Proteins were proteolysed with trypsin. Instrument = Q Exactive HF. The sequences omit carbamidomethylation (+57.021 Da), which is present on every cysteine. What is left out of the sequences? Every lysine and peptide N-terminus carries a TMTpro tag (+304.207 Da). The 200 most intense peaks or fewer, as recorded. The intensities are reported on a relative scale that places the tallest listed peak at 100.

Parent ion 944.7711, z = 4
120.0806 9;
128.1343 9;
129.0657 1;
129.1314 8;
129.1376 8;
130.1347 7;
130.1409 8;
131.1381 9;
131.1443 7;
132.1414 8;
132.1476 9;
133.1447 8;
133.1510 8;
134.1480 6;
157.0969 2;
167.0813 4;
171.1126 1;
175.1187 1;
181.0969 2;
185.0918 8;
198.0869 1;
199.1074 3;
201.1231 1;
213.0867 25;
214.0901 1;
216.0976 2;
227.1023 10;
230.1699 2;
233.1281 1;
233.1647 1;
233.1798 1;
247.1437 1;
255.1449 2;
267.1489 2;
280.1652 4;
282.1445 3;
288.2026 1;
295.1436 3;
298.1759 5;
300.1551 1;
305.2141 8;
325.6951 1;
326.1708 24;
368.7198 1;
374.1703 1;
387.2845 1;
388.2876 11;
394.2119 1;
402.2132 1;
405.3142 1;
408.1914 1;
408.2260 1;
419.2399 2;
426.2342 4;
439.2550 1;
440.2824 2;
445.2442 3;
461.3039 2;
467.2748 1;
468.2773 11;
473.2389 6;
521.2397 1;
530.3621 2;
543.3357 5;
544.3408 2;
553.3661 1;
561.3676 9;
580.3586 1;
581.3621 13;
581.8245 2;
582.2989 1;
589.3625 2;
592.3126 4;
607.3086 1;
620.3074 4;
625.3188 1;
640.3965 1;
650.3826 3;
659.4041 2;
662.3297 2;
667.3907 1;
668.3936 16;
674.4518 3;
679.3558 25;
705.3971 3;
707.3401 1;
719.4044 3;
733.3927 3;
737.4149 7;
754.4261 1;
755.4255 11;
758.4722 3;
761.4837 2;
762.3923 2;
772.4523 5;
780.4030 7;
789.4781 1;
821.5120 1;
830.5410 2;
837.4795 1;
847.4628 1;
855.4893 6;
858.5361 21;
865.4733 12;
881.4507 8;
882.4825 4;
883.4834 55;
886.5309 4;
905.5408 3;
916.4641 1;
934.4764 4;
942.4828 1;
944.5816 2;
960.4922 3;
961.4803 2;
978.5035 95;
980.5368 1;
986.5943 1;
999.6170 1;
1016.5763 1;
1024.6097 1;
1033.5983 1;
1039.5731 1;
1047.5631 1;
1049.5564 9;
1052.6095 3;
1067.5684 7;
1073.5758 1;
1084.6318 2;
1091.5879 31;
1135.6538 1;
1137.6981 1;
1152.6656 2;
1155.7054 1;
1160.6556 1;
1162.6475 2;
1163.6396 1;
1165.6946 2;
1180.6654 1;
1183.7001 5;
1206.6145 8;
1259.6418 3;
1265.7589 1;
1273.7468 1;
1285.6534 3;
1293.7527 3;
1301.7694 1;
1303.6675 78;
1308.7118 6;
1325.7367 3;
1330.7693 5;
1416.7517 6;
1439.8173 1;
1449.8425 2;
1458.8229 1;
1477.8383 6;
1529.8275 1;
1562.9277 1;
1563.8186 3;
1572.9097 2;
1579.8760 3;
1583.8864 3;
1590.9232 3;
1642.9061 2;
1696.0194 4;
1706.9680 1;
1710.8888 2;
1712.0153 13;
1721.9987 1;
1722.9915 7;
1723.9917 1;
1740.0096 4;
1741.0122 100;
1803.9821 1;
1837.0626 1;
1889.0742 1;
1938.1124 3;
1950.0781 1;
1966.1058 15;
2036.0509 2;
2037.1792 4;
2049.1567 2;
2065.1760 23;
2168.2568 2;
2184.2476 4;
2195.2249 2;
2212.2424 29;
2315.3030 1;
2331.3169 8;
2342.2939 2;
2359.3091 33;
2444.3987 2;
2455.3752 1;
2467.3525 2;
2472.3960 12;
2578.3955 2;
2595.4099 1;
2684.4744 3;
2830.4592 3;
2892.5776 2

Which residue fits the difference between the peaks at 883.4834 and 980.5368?
The step is 97.0534; proline (P) has residue mass 97.0528 and matches it.

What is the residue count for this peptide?
Residues: 27.

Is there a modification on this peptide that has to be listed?
No.

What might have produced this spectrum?
YLSSQPSIQKPEVFFLPDLPTTPYFPR
Est. probability: 99%

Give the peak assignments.
120.0806 (imm(F)), 128.1343 (tag reporter), 129.1314 (tag reporter), 129.1376 (tag reporter), 130.1347 (tag reporter), 130.1409 (tag reporter), 131.1381 (tag reporter), 131.1443 (tag reporter), 132.1414 (tag reporter), 132.1476 (tag reporter), 133.1447 (tag reporter), 133.1510 (tag reporter), 134.1480 (tag reporter), 157.0969 (internal PS-CO), 167.0813 (internal PS-H2O), 171.1126 (internal PT-CO), 175.1187 (y1), 181.0969 (internal PT-H2O), 185.0918 (internal PS), 198.0869 (internal SQ-H2O), 199.1074 (internal PT), 201.1231 (internal LS), 213.0867 (internal PD), 214.0901 (internal PD isotope), 216.0976 (internal SQ), 227.1023 (internal PE), 247.1437 (internal VF), 255.1449 (y2-NH3), 267.1489 (internal FF-CO), 280.1652 (internal PSI-H2O), 282.1445 (internal PTT-H2O), 295.1436 (internal FF), 298.1759 (internal PSI), 300.1551 (internal PTT), 305.2141 (tag ion), 326.1708 (internal PEV), 394.2119 (internal VFF), 402.2132 (y3-NH3), 408.1914 (internal PYF), 408.2260 (internal FFL), 419.2399 (y3), 426.2342 (internal QPSI), 439.2550 (internal LPDL), 440.2824 (a1), 468.2773 (b1), 473.2389 (internal PEVF), 530.3621 (internal KP), 553.3661 (a2), 561.3676 (internal QK), 581.3621 (b2), 582.2989 (y4), 620.3074 (internal PEVFF), 625.3188 (internal PDLPTT), 640.3965 (a3), 650.3826 (b3-H2O), 659.4041 (internal KPE), 662.3297 (y5-NH3), 668.3936 (b3), 674.4518 (internal IQK), 679.3558 (y5), 707.3401 (internal PTTPYF), 733.3927 (internal PEVFFL), 737.4149 (b4-H2O), 755.4255 (b4), 758.4722 (internal KPEV), 761.4837 (internal SIQK), 762.3923 (y6-H2O), 780.4030 (y6), 855.4893 (a5), 858.5361 (internal PSIQK), 865.4733 (b5-H2O), 881.4507 (y7), 883.4834 (b5), 960.4922 (y8-H2O), 961.4803 (y8-NH3), 978.5035 (y8), 980.5368 (b6), 1033.5983 (b13^2), 1039.5731 (a7), 1049.5564 (b7-H2O), 1067.5684 (b7), 1073.5758 (y9-H2O), 1091.5879 (y9), 1162.6475 (b8-H2O), 1206.6145 (y10), 1285.6534 (y11-H2O), 1303.6675 (y11), 1308.7118 (b9), 1416.7517 (y12), 1563.8186 (y13), 1710.8888 (y14), 1722.9915 (b10-H2O), 1723.9917 (b10-H2O isotope), 1741.0122 (b10), 1950.0781 (b12-NH3), 2036.0509 (y17), 2049.1567 (b13-NH3), 2195.2249 (b14-H2O), 2342.2939 (b15-H2O), 2455.3752 (b16-H2O), 2578.3955 (y19-H2O)

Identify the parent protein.
Aspartate beta-hydroxylase domain-containing protein 2 (Asphd2, Q5HZW3), residues 129 to 155.

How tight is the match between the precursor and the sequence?
Since the calculated m/z is 944.7703, the error works out to +0.8 ppm.

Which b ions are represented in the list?
b1, b2, b3, b4, b5, b6, b7, b9, b10 and b13.